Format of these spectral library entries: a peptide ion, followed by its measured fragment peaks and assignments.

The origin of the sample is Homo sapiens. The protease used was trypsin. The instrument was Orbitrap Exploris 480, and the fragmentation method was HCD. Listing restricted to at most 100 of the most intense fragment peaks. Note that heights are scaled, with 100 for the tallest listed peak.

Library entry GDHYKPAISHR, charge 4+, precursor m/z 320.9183
127.050 [24%]
129.102 [100%]
136.076 [16%] (imm Y)
141.103 [20%] (int. PA-CO)
169.097 [19%] (int. PA)
175.119 [52%] (y1)
208.953 [37%]
210.951 [37%]
227.466 [17%] (y6+++)
248.878 [18%]
253.094 [18%] (int. DH)
292.105 [22%] (b3-H2O)
310.114 [19%] (b3)
399.211 [50%] (y3)
420.119 [11%]
456.253 [14%]
512.294 [31%] (y4)
583.333 [33%] (y5)
1172.964 [14%]
Assignment confidence: very strong, 99%

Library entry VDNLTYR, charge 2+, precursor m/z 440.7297
129.102 [12%]
169.097 [25%]
175.119 [31%] (y1)
187.107 [36%] (a2)
196.144 [9%]
197.128 [24%]
200.139 [8%] (int. NL-CO)
214.154 [11%]
215.102 [35%] (b2)
228.133 [6%] (int. NL)
230.077 [10%] (int. DN)
237.123 [6%]
311.171 [5%]
321.155 [12%] (y2-NH3)
323.686 [11%]
329.145 [13%] (b3)
338.182 [19%] (y2)
355.172 [13%]
422.202 [8%] (y3-NH3)
423.237 [7%]
432.239 [6%]
468.256 [6%]
509.307 [6%]
524.330 [4%]
552.314 [27%] (y4)
562.300 [3%]
569.303 [7%]
640.341 [14%]
649.329 [11%] (y5-NH3)
666.356 [88%] (y5)
746.343 [8%]
764.358 [23%] (y6-NH3)
781.383 [100%] (y6)
792.352 [13%]
819.198 [1%]
Assignment confidence: very strong, 99%

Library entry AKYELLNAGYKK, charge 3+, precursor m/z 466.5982
120.081 [19%]
129.102 [100%] (y1-H2O)
136.076 [30%] (imm Y)
147.113 [21%] (y1)
171.149 [38%]
175.119 [16%]
201.124 [8%]
258.145 [8%]
265.119 [8%]
276.155 [9%]
285.156 [7%]
293.113 [14%]
315.167 [3%]
328.187 [3%]
329.184 [3%]
379.866 [3%]
391.181 [8%]
483.267 [7%]
490.247 [5%]
491.255 [7%]
495.294 [11%] (y4)
500.765 [3%]
562.289 [3%] (b10++)
566.329 [11%] (y5)
577.334 [4%] (a5)
587.317 [4%] (b5-H2O)
599.357 [3%]
604.338 [5%]
605.332 [10%] (b5)
621.267 [6%]
659.348 [5%]
663.350 [6%] (y6-NH3)
680.376 [15%] (y6)
715.371 [5%]
718.412 [4%] (b6)
732.376 [9%]
733.381 [23%]
793.460 [5%] (y7)
827.381 [2%]
832.451 [9%] (b7)
836.421 [2%]
889.519 [2%] (y8-NH3)
906.537 [5%] (y8)
1035.585 [2%] (y9)
1170.565 [2%]
Assignment confidence: very strong, 99%

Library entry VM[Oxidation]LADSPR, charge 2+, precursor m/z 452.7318
129.102 [33%]
130.086 [13%]
147.113 [14%]
166.086 [80%]
175.119 [17%] (y1)
183.113 [17%] (b2-CH4SO)
200.085 [12%]
230.085 [12%]
233.132 [11%]
247.111 [36%] (b2)
255.145 [13%] (y2-NH3)
272.172 [7%] (y2)
334.672 [4%]
338.182 [16%]
359.204 [38%] (y3)
360.198 [5%] (b3)
371.198 [15%]
420.732 [19%] (prec-CH4SO++)
422.758 [5%]
474.230 [16%] (y4)
545.268 [49%] (y5)
564.307 [2%]
569.290 [1%] (b6-CH4SO)
592.312 [2%]
593.308 [1%]
630.285 [2%]
641.323 [2%] (y6-NH3)
658.352 [100%] (y6)
668.337 [9%]
678.326 [3%]
701.321 [4%]
741.389 [16%] (y7-CH4SO)
766.380 [5%]
769.336 [2%]
775.420 [3%]
805.387 [11%] (y7)
882.418 [2%]
Assignment confidence: very strong, 99%

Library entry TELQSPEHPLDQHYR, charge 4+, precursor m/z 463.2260
131.118 [25%]
140.071 [26%]
168.066 [16%]
175.119 [13%] (y1)
185.092 [19%] (int. SP)
197.128 [15%]
203.103 [85%] (a2)
225.123 [13%]
231.097 [53%] (b2)
242.150 [20%] (int. LQ)
293.148 [17%]
293.639 [14%] (y4-NH3++)
302.153 [3%] (y4++)
326.171 [7%] (b3-H2O)
338.182 [17%] (y2)
353.182 [3%]
355.847 [4%] (y8+++)
364.162 [14%] (int. PEH)
431.211 [10%] (y10+++)
475.241 [11%] (y3)
496.904 [11%]
497.234 [19%]
524.259 [13%] (y8-H2O++)
533.265 [30%] (y8++)
534.229 [9%]
562.225 [10%]
603.301 [23%] (y4)
646.313 [26%] (y10++)
689.829 [32%] (y11++)
718.328 [19%] (y5)
744.851 [6%] (y12-H2O++)
745.348 [20%] (y12-NH3++)
776.359 [6%]
811.391 [2%]
814.390 [1%] (y6-NH3)
831.411 [14%] (y6)
868.428 [2%]
887.386 [7%]
904.420 [2%] (b8-H2O)
911.438 [6%] (y7-NH3)
928.463 [100%] (y7)
1015.456 [2%]
1065.523 [8%] (y8)
1170.608 [2%]
1194.568 [3%] (y9)
1291.615 [3%] (y10)
Assignment confidence: very strong, 99%

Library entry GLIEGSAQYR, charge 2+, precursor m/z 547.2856
129.102 [4%]
136.076 [5%] (imm Y)
143.118 [34%] (a2)
171.113 [22%] (b2)
175.119 [10%] (y1)
199.181 [3%]
201.124 [2%]
215.139 [15%] (int. IE-CO)
234.145 [2%]
239.175 [4%]
243.134 [11%] (int. IE)
284.197 [9%] (b3)
300.156 [4%] (int. IEG)
321.156 [3%] (y2-NH3)
327.130 [2%]
329.184 [1%]
338.182 [5%] (y2)
344.157 [2%] (int. GSAQ)
413.241 [1%] (b4)
449.214 [2%] (y3-NH3)
455.188 [1%]
462.200 [1%]
466.240 [7%] (y3)
537.277 [8%] (y4)
624.311 [12%] (y5)
663.323 [3%] (y6-H2O)
664.308 [3%] (y6-NH3)
681.332 [94%] (y6)
792.364 [16%] (y7-H2O)
810.375 [100%] (y7)
923.459 [24%] (y8)
Assignment confidence: very strong, 99%